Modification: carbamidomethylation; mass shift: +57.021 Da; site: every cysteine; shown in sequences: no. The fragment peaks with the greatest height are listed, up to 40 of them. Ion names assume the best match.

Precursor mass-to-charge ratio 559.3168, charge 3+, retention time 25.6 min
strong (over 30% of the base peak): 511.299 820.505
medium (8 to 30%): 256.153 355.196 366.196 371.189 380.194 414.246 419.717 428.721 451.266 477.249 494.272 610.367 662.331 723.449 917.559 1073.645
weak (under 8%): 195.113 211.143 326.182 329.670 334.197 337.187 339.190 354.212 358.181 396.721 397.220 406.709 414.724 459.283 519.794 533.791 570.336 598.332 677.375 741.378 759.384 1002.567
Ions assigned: 414.246 y4, 511.299 y5 +P, 256.153 y5²⁺, 610.367 y6 +V, 723.449 y7 +L, 820.505 y8 +P, 917.559 y9 +P, 459.283 y9²⁺, 662.331 b5, 759.384 b6 +P, 380.194 b6²⁺, 428.721 b7²⁺ +P, 477.249 b8²⁺ +P, 533.791 b9²⁺ +L, 397.220 y4-NH3, 494.272 y5-NH3, 598.332 b5-CH4SO, 741.378 b6-H2O, 371.189 b6-H2O²⁺, 419.717 b7-H2O²⁺, 195.113 int. PP, 211.143 int. PL, 337.187 int. PPAA
Leading candidate: M(ox)RKETPPPLVPPAAR - 99%
Modifications: oxidation on M1
Calculated monoisotopic mass: 1674.9239 Da
Precursor mass error: +2.8 ppm
Source protein: Methylosome protein WDR77 (WDR77, Q9BQA1)
Species: Homo sapiens
Order not fixed by the main ion series: M1-T5, P12-R15

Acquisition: Biological source: Homo sapiens. Recorded for this sample: strain: HUDEP-2. Digestion protease: trypsin. Mass spectrometer Q Exactive, fragmentation HCD.